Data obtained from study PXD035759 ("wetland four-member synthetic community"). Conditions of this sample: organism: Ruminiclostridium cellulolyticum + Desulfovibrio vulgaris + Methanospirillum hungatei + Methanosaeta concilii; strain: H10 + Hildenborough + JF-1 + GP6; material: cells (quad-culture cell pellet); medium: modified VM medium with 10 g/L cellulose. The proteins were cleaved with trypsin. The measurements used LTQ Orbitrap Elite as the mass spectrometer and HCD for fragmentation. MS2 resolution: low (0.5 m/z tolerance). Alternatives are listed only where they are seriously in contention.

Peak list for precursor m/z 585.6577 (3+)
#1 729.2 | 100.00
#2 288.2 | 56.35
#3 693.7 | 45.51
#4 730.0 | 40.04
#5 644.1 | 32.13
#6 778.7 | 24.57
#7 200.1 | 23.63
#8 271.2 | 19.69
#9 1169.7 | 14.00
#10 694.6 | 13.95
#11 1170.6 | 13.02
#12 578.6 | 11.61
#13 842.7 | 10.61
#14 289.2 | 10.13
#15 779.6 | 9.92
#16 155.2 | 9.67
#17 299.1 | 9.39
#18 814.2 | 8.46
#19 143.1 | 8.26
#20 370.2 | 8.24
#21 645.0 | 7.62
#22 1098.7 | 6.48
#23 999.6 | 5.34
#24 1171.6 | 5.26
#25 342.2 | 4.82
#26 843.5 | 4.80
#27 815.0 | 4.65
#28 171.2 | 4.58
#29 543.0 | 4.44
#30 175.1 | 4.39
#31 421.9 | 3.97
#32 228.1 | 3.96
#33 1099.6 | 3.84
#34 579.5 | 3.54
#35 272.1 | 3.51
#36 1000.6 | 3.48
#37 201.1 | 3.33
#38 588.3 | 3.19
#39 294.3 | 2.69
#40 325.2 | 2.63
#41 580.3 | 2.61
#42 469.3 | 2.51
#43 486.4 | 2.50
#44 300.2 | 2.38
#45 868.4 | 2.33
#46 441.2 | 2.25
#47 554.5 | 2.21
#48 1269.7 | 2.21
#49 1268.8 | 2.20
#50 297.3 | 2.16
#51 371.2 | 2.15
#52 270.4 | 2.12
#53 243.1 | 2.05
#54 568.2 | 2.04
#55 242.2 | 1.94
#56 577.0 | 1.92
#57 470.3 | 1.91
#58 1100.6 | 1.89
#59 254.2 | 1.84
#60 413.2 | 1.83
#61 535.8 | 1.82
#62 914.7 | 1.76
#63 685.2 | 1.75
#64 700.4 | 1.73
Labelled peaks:
- 175.1: y1
- 288.2: y2
- 294.3: y5^2
- 421.9: y7^2
- 578.6: y10^2
- 644.1: y11^2
- 693.7: y12^2
- 729.2: y13^2
- 778.7: y14^2
- 814.2: y15^2
- 842.7: y16^2
- 200.1: b3
- 299.1: b4
- 370.2: b5
- 469.3: b6
- 1268.8: y11-H2O
- 342.2: a5
- 271.2: y2-NH3 or a4
- 371.2: b5 M+1
Ranked matches: {"AGAVAVMALERVPSDIR": "confident"}
Elemental formula: C75H131N23O23S
Precursor mass error: +0.2 ppm
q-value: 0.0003